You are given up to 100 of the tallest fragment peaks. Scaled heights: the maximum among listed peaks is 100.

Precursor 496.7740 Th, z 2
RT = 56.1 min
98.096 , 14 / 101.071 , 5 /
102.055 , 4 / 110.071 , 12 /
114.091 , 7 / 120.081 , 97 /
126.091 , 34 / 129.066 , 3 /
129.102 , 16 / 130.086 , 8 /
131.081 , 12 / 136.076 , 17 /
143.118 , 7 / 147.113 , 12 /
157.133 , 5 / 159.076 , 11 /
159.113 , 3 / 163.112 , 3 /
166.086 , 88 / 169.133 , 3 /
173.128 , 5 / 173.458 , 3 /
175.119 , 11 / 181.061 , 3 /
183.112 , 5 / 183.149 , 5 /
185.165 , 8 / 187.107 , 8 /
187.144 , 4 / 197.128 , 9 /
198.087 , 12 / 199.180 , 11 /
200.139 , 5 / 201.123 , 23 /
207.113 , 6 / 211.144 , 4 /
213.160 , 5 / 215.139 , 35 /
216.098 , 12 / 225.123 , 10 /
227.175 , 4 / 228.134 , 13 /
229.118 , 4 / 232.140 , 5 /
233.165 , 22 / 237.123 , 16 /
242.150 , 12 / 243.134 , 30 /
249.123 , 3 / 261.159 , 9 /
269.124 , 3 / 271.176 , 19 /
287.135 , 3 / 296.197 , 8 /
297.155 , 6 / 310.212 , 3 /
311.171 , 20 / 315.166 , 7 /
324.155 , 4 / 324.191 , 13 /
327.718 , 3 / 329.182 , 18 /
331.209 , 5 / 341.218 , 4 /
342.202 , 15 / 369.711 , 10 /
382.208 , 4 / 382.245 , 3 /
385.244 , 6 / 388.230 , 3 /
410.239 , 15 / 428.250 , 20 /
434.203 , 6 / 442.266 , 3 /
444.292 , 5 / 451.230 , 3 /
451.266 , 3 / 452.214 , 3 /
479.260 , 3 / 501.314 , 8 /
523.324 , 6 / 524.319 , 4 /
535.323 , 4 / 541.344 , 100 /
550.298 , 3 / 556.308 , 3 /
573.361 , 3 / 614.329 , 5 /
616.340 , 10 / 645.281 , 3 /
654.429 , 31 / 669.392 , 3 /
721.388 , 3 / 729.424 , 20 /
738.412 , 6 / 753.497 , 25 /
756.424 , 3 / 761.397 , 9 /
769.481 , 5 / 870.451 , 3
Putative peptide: INTVLQSAF
Conf.: near certain
PTMs: none | Monoisotopic mass: 991.5338 Da | Precursor error: -0.4 ppm | Cleavages seen: 7 of 8 | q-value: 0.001 | Measured neutral mass: 991.533 Da | Cleavage: one end was not made by the enzyme
Identified fragments: 166.086 -> y1 +F; 237.123 -> y2 +A; 324.155 -> y3 +S; 452.214 -> y4 +Q; 228.134 -> b2 +IN; 329.182 -> b3 +T; 428.250 -> b4 +V; 669.392 -> b6 +LQ; 756.424 -> b7 +S; 434.203 -> y4-H2O; 311.171 -> b3-H2O; 410.239 -> b4-H2O; 523.324 -> b5-H2O; 738.412 -> b7-H2O; 200.139 -> a2; 269.124 -> int(QSA-H2O); 287.135 -> int(QSA); 297.155 -> int(NTV-H2O); 315.166 -> int(NTV); 341.218 -> int(VLQ); 442.266 -> int(TVLQ); 101.071 -> immonium Q; 120.081 -> immonium F

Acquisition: Digest: trypsin. For these measurements the instrument was Orbitrap Fusion and fragmentation was done by HCD.